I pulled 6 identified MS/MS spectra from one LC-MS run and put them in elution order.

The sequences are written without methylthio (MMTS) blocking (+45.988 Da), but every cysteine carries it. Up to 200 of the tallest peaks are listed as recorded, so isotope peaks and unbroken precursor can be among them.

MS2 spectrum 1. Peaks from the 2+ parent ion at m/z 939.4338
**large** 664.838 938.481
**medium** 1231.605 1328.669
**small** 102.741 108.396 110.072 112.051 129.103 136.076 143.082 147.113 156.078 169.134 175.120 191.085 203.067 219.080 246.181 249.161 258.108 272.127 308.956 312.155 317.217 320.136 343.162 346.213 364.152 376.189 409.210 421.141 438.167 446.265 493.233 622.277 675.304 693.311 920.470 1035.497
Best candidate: SMSDQPPVDTATATEQAK as its M+1 isotope - high, 90%
Molecular formula: C76H125N21O32S
Fragment matches:
129.10	y1-H2O
147.11	y1
191.09	a2
203.07	int SD
219.08	b2
258.11	int EQ
312.16	int PVD
346.21	y3
409.21	int PPVD
421.14	b4
664.84	y13++
920.47	y9
1035.50	y10
1231.61	y12
1328.67	y13

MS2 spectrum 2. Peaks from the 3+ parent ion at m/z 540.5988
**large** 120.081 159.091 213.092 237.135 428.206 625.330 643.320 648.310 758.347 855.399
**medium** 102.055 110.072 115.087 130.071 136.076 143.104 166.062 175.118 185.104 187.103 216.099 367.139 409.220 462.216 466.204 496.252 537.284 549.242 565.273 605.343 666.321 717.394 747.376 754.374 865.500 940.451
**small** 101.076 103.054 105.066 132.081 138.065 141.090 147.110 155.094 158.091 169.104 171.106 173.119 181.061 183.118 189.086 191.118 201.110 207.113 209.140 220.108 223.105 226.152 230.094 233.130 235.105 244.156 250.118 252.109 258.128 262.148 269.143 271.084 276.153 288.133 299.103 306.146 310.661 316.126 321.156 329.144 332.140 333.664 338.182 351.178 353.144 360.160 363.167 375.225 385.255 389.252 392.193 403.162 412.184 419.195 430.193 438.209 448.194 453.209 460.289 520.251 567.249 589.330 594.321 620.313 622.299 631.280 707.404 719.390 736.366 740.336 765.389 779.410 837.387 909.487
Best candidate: VHNDVTVPDFSAYR - very high, 99%
Molecular formula: C72H106N20O23; Error: +0.4 ppm
Fragment matches:
110.07	immonium H
120.08	immonium F
136.08	immonium Y
158.09	y1-NH3
175.12	y1
209.14	a2
237.14	b2
252.11	int HN
288.13	int FSA-H2O
306.15	int FSA
321.16	y2-NH3
329.14	int NDV
333.66	b6++
338.18	y2
351.18	b3
392.19	y3-NH3
409.22	y3
419.20	y7-H2O++
428.21	y7++
430.19	int NDVT
438.21	a4
448.19	b4-H2O
466.20	b4
496.25	y4
565.27	b5
643.32	y5
648.31	b6-H2O
666.32	b6
740.34	y6-H2O
747.38	b7-H2O
758.35	y6
765.39	b7
837.39	y7-H2O
855.40	y7

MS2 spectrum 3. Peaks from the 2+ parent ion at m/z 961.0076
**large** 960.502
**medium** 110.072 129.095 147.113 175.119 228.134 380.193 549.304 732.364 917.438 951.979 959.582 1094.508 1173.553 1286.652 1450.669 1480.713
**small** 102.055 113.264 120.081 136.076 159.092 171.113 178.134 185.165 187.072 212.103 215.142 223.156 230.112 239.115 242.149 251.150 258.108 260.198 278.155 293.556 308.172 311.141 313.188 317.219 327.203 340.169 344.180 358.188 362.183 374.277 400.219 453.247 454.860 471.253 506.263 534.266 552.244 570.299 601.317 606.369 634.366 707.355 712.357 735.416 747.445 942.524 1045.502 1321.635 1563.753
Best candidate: INVLGHLQQGGAPTPFDR as its M+1 isotope - very high, 99%
Molecular formula: C85H134N26O25
Fragment matches:
110.07	immonium H
120.08	immonium F
171.11	int LG
175.12	y1
223.16	int HL-CO
228.13	b2
242.15	int LQ
251.15	int HL
308.17	int LGH
327.20	b3
534.27	y4
606.37	a6
634.37	b6
712.36	y13++
732.36	y6
747.45	b7
917.44	y9
951.98	precursor-NH3++
960.50	precursor++
1045.50	y10
1173.55	y11
1286.65	y12
1480.71	y14

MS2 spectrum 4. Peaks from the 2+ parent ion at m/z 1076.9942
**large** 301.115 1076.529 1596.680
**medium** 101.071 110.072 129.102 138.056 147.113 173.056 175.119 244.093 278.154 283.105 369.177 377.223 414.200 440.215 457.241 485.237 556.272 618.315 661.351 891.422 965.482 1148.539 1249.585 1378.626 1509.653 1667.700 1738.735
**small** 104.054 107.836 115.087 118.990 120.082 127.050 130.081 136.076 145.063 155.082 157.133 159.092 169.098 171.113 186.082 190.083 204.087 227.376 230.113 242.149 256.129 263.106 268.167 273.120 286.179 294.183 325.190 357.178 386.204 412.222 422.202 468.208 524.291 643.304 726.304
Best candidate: N[+0.9840]GQLAASMETAGETEHFVMK as its M+1 isotope - high, 90%
Molecular formula: C90H142N24O33S2
Fragment matches:
101.07	immonium Q
104.05	immonium M
110.07	immonium H
120.08	immonium F
129.10	y1-H2O
145.06	a2
147.11	y1
173.06	b2
230.11	int AAS
242.15	int QL
273.12	a3
278.15	y2
283.11	b3-H2O
301.12	b3
377.22	y3
386.20	a4
414.20	b4
457.24	a5
468.21	b5-NH3
485.24	b5
524.29	y4
556.27	b6
643.30	b7
661.35	y5
1148.54	y10
1249.59	y11
1378.63	y12
1509.65	y13

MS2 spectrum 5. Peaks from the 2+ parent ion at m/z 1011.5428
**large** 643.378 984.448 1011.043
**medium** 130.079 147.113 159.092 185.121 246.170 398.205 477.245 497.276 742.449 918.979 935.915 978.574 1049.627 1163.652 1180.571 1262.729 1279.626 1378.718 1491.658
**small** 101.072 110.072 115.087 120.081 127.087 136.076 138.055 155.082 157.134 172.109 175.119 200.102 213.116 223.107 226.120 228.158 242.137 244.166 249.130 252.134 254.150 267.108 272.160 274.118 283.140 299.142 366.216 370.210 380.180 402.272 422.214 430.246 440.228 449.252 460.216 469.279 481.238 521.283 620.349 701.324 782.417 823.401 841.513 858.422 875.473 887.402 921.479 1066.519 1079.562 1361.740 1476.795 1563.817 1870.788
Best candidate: IASWSDVVNAHVVPGSGVVK as its M+1 isotope - very high, 99%
Molecular formula: C91H145N25O27
Fragment matches:
110.07	immonium H
127.09	int PG-CO
147.11	y1
155.08	int PG
157.13	a2
159.09	immonium W
244.17	a3
254.15	b3-H2O
272.16	b3
274.12	int SW
398.21	int PGSGV
402.27	y4
422.21	int VNAH
440.23	b4-H2O
643.38	y7
742.45	y8
782.42	y16++
841.51	y9
858.42	b8
875.47	y17++
918.98	y18++
978.57	y10
1011.04	precursor++
1049.63	y11
1163.65	y12
1180.57	b11
1262.73	y13
1279.63	b12
1378.72	b13
1476.80	y15

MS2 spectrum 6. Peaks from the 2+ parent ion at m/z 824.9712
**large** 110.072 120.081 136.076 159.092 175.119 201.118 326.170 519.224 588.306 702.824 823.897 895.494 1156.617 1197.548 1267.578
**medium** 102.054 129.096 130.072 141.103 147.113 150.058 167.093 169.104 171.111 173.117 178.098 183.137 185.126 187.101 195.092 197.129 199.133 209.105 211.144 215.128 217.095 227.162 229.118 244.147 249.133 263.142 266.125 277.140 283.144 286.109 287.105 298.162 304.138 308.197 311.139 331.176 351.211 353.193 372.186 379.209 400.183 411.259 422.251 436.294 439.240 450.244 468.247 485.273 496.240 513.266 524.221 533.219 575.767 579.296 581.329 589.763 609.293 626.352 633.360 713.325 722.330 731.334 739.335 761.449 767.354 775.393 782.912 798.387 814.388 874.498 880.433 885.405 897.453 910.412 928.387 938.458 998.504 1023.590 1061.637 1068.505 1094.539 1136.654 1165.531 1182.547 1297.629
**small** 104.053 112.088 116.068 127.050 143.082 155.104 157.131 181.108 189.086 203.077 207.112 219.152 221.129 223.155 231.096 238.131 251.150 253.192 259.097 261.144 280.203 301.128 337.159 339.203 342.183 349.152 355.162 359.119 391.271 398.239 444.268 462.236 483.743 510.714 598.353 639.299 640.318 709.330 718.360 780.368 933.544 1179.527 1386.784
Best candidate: LDGNLLKPPIPLDLM - high, 90%
Molecular formula: C76H129N17O21S; Error: +0.5 ppm
Fragment matches:
104.05	immonium M
150.06	y1
229.12	b2
263.14	y2
372.19	a4
400.18	b4
485.27	a5
496.24	b5-NH3
513.27	b5
588.31	y5
598.35	a6
626.35	b6
895.49	y8
1023.59	y9
1061.64	b10

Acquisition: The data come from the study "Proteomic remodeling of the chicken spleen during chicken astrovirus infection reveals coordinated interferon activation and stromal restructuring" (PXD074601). The sample is from Gallus gallus. Sample details: strain: specific-pathogen-free White Leghorn; material: spleen; time: 4 days post-infection. Proteolysis was carried out with trypsin. Acquired on Q Exactive.